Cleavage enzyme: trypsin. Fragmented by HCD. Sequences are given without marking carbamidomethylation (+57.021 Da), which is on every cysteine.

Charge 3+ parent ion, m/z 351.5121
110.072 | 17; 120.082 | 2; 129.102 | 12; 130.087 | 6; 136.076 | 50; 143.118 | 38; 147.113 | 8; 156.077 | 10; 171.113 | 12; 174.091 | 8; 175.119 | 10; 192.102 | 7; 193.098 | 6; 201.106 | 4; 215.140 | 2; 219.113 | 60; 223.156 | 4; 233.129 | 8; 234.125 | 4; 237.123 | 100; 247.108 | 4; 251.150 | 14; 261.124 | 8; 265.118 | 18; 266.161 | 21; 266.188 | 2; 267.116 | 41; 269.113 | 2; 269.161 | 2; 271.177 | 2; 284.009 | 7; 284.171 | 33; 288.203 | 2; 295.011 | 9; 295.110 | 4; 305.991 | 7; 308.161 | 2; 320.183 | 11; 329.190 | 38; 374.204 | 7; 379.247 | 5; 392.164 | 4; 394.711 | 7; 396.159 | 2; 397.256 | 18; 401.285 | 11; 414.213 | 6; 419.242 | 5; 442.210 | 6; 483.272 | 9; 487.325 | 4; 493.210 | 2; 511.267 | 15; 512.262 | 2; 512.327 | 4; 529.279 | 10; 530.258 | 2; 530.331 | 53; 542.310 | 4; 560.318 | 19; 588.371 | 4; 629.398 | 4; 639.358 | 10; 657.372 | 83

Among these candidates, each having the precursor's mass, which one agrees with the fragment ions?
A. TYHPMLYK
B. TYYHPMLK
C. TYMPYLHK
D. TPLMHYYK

TYMPYLHK, choice C.

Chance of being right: 0.99
Fragment ions: immonium H at 110.072, y(1)-H2O at 129.102, y(1)-NH3 at 130.087, immonium Y at 136.076, y(1) at 147.113, internal-LH-CO at 223.156, internal-PY-CO at 233.129, a(2) at 237.123, b(2)-H2O at 247.108, internal-LH at 251.150, internal-PY at 261.124, b(2) at 265.118, y(2)-H2O at 266.161, internal-YM-CO at 267.116, y(2) at 284.171, internal-YM at 295.110, y(5)²⁺ at 329.190, y(3)-H2O at 379.247, internal-YMP at 392.164, y(6)²⁺ at 394.711, b(3) at 396.159, y(3) at 397.256, internal-YLH at 414.213, b(4) at 493.210, internal-PYLH at 511.267, y(4)-H2O at 542.310, y(4) at 560.318, y(5) at 657.372